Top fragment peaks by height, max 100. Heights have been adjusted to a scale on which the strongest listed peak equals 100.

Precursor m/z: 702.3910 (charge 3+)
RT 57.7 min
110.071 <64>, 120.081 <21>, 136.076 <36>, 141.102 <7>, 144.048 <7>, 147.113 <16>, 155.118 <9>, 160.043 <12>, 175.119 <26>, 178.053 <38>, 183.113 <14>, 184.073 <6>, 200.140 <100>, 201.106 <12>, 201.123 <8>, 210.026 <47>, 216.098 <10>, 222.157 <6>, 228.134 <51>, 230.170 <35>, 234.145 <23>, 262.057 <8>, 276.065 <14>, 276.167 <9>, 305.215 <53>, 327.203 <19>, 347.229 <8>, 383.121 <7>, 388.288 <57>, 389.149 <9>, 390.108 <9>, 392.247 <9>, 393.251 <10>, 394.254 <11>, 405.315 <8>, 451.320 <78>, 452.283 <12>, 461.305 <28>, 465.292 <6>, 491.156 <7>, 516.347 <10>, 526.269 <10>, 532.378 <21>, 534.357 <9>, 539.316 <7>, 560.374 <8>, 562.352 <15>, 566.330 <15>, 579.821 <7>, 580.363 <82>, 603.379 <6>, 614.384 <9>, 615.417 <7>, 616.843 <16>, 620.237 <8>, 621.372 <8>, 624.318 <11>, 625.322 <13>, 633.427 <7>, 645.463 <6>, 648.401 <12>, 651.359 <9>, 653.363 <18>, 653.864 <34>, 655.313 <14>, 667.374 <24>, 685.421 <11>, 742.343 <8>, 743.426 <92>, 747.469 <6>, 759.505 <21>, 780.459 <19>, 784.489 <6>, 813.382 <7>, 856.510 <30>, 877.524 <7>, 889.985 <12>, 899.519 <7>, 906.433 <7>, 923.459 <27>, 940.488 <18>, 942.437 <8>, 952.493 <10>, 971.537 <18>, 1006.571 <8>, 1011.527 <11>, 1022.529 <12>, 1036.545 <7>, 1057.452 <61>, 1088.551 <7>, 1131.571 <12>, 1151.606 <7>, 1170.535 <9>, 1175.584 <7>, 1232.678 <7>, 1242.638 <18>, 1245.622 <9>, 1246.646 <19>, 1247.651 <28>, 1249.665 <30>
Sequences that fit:
* NLVK[TMTpro]TNC[Carbamidomethyl]DLYEK[TMTpro] 99%
Chemical formula: C80[13C]14H155N19[15N]4O28S; Calculated mass: 2104.1484 Da; Source protein: Albumin (Alb, P07724); Species: Mus musculus; Observed mass: 2104.151 Da
Peak annotations: 136.076 is imm(Y), 200.140 is a2, 228.134 is b2, 305.215 is cleaved tag, 327.203 is b3, 389.149 is int. C[Carbamidomethyl]DL, 390.108 is int. NC[Carbamidomethyl]D, 451.320 is y1, 491.156 is int. TNC[Carbamidomethyl]D, 562.352 is y2-H2O, 580.363 is y2, 615.417 is int. VK[TMTpro]T-H2O, 633.427 is int. VK[TMTpro]T, 645.463 is int. LVK[TMTpro], 648.401 is int. K[TMTpro]TN, 743.426 is y3, 747.469 is int. VK[TMTpro]TN, 759.505 is b4, 856.510 is y4, 889.985 is y9 2+, 971.537 is y5, 1131.571 is y6, 1245.622 is y7, 1249.665 is b8

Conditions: The study's record names Acyrthosiphon pisum and Mus musculus. Conditions of this sample: material: tissue membrane protein fraction (pooled TMT mix of six tissues); tmt channels: kidney, heart, brain, liver, brown adipose tissue, white adipose tissue (2 replicates each), tissue mixture; extract: SDC-ACE enriched de-palmitoylated peptides; method: TMTpro labelling, high pH RP fractionation, Orbitrap Exploris 480, HCD; fraction: high pH fraction 04. The proteins had been digested by trypsin. For these spectra the fragmentation method was HCD.